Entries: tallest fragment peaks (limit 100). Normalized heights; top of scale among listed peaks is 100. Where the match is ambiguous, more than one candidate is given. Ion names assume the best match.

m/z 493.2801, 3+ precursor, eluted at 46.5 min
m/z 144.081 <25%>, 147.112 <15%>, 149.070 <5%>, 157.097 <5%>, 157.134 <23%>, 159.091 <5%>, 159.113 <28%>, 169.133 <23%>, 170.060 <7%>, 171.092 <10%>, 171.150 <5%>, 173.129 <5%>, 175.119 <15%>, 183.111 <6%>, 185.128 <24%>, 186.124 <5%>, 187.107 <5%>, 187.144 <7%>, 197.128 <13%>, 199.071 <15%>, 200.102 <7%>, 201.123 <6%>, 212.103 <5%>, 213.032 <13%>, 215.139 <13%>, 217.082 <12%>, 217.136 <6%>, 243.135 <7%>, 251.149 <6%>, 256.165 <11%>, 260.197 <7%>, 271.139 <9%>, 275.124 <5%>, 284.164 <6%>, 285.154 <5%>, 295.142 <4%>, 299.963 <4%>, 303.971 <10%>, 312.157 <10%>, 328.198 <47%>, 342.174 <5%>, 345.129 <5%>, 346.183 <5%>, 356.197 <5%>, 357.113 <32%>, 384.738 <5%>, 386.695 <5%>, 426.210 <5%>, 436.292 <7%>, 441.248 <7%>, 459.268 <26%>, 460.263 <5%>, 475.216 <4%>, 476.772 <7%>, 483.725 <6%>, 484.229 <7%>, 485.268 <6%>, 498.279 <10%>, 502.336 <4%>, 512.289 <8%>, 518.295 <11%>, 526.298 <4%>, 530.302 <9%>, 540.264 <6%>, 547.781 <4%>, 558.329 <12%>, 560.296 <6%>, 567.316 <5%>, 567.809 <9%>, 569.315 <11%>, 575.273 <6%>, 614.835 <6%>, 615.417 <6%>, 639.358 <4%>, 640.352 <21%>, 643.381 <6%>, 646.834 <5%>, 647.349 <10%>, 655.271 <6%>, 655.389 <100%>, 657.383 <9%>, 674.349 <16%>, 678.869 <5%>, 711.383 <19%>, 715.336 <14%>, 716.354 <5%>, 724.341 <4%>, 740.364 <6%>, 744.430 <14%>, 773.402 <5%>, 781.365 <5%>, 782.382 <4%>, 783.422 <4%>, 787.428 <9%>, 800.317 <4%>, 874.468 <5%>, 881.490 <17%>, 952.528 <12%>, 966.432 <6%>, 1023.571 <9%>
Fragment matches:
175.12 → y1 +R
498.28 → y4 +HSV
569.32 → y5 +A
640.35 → y6 +A
711.38 → y7 +A
356.20 → y7^2
881.49 → y9 +GL
441.25 → y9^2
952.53 → y10 +A
476.77 → y10^2
1023.57 → y11 +A
512.29 → y11^2
647.35 → y14^2 +AAQ
185.13 → b2 +LA
256.17 → b3 +A
526.30 → b6 +AQA
567.32 → y12-H2O^2
567.81 → y12-NH3^2
674.35 → y15-NH3^2
157.13 → a2
200.10 → int. AAG
271.14 → int. AAQ
342.17 → int. AAAQ
Plausible peptides:
- LAAAQAAGLAAAHSVR [almost certain]
PTMs: none; Formula: C63H108N22O19; Share of listed intensity explained: 26%; Bonds covered: 10 of 15; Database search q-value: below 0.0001; Protein's organism: Bos taurus; Precursor neutral mass: 1476.818 Da; Residues whose order the peaks leave open: L1-A2, A4-Q5, G8-L9, H13-V15

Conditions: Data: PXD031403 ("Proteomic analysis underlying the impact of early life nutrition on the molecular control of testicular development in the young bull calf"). Sample origin: Bos taurus. Sample details: material: testes parenchyma. The peptides come from proteins digested with trypsin. Spectra were recorded on Q Exactive using HCD fragmentation.